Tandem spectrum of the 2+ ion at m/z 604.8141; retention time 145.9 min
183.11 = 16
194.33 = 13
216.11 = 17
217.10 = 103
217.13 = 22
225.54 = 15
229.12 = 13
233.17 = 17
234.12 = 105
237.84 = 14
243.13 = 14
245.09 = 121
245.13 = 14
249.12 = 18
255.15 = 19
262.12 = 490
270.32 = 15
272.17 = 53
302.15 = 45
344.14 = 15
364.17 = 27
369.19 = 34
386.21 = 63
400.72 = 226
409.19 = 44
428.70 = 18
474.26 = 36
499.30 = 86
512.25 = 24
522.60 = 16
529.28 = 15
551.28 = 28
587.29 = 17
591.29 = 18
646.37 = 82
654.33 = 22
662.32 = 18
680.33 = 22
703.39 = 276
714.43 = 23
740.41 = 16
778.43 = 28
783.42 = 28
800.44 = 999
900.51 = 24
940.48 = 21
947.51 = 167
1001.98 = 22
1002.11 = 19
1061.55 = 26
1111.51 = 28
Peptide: FNFPGFINPR
Chance of being right: 99%
Formula: C59H81N15O13
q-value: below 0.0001
Protein: Peptide ABC transporter, periplasmic peptide-binding protein (CT1632, Q8KBZ8)
Location: 458-467
Organism: Chlorobaculum tepidum
Observed mass: 1207.614 Da
Assignments:
183.11 = 16 "?"
194.33 = 13 "?"
216.11 = 17 "?"
217.10 = 103 "?"
217.13 = 22 "internal FP-CO"
225.54 = 15 "?"
229.12 = 13 "?"
233.17 = 17 "?"
234.12 = 105 "a2"
237.84 = 14 "?"
243.13 = 14 "?"
245.09 = 121 "b2-NH3"
245.13 = 14 "internal FP"
249.12 = 18 "?"
255.15 = 19 "y2-NH3"
262.12 = 490 "b2"
270.32 = 15 "?"
272.17 = 53 "y2"
302.15 = 45 "internal FPG"
344.14 = 15 "?"
364.17 = 27 "?"
369.19 = 34 "y3-NH3"
386.21 = 63 "y3"
400.72 = 226 "y7²⁺"
409.19 = 44 "b3"
428.70 = 18 "?"
474.26 = 36 "y8²⁺"
499.30 = 86 "y4"
512.25 = 24 "?"
522.60 = 16 "?"
529.28 = 15 "internal PGFIN"
551.28 = 28 "?"
587.29 = 17 "?"
591.29 = 18 "?"
646.37 = 82 "y5"
654.33 = 22 "?"
662.32 = 18 "?"
680.33 = 22 "?"
703.39 = 276 "y6"
714.43 = 23 "?"
740.41 = 16 "?"
778.43 = 28 "?"
783.42 = 28 "y7-NH3"
800.44 = 999 "y7"
900.51 = 24 "?"
940.48 = 21 "?"
947.51 = 167 "y8"
1001.98 = 22 "?"
1002.11 = 19 "?"
1061.55 = 26 "y9"
1111.51 = 28 "?"

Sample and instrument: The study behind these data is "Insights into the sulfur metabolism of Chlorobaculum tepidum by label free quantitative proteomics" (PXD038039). Derived from Chlorobaculum tepidum TLS. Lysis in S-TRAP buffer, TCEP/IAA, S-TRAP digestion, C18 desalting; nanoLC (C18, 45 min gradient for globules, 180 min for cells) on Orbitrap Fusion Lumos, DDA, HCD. Sample details: material: whole cell lysate; time: 40 hours post incubation. Protease: trypsin. Fragmented by HCD.